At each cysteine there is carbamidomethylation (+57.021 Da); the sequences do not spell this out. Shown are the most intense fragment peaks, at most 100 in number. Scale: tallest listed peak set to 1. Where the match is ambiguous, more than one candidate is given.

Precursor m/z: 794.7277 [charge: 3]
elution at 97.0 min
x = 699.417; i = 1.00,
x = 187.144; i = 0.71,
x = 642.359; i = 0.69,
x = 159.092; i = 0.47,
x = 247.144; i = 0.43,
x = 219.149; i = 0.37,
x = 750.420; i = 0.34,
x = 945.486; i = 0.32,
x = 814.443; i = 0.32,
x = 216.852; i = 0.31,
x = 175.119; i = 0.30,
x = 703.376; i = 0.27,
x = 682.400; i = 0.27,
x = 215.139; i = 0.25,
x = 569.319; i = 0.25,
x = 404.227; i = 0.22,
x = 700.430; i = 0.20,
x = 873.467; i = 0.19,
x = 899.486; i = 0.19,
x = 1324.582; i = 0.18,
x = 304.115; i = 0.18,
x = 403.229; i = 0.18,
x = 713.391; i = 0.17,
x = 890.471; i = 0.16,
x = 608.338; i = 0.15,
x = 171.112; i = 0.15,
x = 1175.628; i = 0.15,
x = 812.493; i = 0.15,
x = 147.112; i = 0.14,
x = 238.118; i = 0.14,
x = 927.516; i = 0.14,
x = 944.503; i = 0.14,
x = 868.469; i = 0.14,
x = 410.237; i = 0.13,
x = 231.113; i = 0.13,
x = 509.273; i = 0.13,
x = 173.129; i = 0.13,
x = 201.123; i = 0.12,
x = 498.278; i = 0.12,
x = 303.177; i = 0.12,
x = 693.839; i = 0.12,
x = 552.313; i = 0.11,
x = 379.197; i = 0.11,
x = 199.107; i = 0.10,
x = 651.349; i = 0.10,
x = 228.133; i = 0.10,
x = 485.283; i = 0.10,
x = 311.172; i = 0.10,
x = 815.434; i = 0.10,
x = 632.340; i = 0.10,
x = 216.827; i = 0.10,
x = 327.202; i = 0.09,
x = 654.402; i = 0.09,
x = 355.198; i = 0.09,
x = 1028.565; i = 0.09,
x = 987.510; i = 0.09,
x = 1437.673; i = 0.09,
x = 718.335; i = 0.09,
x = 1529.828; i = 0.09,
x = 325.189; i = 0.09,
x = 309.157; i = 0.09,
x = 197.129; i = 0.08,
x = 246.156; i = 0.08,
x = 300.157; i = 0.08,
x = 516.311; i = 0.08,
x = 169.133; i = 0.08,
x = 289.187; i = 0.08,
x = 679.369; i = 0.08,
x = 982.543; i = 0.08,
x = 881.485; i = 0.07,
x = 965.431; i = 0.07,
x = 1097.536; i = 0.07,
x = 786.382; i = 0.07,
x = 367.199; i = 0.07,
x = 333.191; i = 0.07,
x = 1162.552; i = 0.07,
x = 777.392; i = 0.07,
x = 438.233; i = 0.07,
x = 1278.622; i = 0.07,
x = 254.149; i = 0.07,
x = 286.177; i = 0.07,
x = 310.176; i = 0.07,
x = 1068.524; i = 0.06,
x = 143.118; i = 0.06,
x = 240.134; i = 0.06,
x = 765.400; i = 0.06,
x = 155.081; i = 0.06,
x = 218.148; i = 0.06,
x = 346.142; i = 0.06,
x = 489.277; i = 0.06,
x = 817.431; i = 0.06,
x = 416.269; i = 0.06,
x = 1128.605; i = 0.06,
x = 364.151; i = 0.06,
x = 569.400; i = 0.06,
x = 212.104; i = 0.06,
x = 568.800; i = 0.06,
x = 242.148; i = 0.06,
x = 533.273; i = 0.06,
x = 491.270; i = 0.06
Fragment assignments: 175.119 y1 +R, 303.177 y2 +Q, 416.269 y3 +I, 642.359 y5 +PE, 713.391 y6 +A, 814.443 y7 +T, 945.486 y8 +M, 1068.524 y18++, 247.144 b2 +VF, 1324.582 b11, 1437.673 b12 +L, 219.149 a2, 346.142 DVM internal
Proposed peptide: VFVFDVMHEGYLMTAPEIQR, 0.90
Modifications: none
Molecular formula: C109H164N26O30S2
Calculated mass: 2381.1548 Da
Intensity explained: 21%
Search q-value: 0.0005
Source protein: Peroxisomal carnitine O-octanoyltransferase (CROT, O19094)

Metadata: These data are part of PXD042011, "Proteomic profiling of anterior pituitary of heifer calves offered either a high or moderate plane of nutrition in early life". The sample derives from Bos taurus. Sample conditions: material: anterior pituitary; time: 21 weeks of age. Digestion enzyme: trypsin. Data were collected with HCD fragmentation on Q Exactive HF.